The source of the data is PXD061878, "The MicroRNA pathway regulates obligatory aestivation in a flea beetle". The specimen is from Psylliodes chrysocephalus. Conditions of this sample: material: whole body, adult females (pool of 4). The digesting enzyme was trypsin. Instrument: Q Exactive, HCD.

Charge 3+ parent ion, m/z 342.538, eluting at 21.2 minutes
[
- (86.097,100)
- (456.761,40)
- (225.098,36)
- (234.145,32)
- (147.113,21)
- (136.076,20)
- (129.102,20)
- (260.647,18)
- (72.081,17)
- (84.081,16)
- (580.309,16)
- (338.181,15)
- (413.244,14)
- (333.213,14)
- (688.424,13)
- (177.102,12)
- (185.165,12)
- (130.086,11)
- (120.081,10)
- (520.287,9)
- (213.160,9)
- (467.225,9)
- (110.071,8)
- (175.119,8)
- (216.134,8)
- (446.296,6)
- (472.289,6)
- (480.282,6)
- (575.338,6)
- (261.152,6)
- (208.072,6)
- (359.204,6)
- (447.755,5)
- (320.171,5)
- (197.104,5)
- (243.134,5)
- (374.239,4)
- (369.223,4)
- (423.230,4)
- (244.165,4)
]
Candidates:
- LSHLEIVSK	0.99
Modifications: none; Theoretical neutral mass: 1024.5917 Da; Explained intensity: 78%; Bonds covered: 8 of 8; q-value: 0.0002; Residues whose order the peaks leave open: none
Ion assignments: 72.08: imm. V | 84.08: imm. K-NH3 | 86.10: imm. L/I | 110.07: imm. H | 129.10: y1-H2O | 130.09: y1-NH3 | 147.11: y1 | 185.17: internal-IV-CO | 197.10: internal-SH-CO | 213.16: internal-IV | 216.13: y2-H2O | 225.10: internal-SH | 234.15: y2 | 243.13: internal-LE | 320.17: b3-H2O | 333.21: y3 | 338.18: b3 | 413.24: y7²⁺ | 446.30: y4 | 447.76: y8-H2O²⁺ | 456.76: y8²⁺ | 467.23: internal-SHLE | 575.34: y5 | 580.31: b5 | 688.42: y6